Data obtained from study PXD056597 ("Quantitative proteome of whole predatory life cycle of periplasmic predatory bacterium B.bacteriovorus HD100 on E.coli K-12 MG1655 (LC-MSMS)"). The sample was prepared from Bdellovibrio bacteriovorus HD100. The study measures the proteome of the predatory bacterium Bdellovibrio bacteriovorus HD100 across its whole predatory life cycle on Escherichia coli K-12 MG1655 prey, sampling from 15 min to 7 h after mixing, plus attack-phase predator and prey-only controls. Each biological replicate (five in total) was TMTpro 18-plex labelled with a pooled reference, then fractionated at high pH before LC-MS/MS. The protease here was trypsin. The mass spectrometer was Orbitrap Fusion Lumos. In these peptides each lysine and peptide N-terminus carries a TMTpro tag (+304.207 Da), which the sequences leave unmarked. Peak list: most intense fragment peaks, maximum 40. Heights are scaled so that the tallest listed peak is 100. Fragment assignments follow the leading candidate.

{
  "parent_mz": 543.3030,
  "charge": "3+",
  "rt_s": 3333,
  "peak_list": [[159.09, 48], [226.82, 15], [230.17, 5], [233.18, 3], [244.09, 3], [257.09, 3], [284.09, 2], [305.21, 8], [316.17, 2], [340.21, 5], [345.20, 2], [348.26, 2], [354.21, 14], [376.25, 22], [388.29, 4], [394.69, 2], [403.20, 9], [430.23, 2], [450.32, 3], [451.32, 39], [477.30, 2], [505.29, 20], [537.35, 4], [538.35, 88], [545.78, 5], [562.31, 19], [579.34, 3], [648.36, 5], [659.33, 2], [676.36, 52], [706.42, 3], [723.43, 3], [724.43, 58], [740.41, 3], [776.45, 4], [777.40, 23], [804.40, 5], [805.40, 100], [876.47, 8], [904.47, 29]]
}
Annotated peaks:
451.32  y1
538.35  y2
724.43  y3
376.25  b1
505.29  b2
562.31  b3
676.36  b4
805.40  b5
904.47  b6
706.42  y3-H2O
354.21  y3-NH3++
659.33  b4-NH3
348.26  a1
477.30  a2
648.36  a4
777.40  a5
876.47  a6
244.09  internal-NE
159.09  immonium W
305.21  cleaved tag
Suggested sequence: AEGNEVWSK (99%)
Chemical formula: C60[13C]14H116N14[15N]4O22; Error: +0.6 ppm; Share of listed intensity explained: 87%; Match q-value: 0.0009; Protein's organism: Bdellovibrio bacteriovorus; Observed mass: 1626.887 Da; Stretches of unproven order: none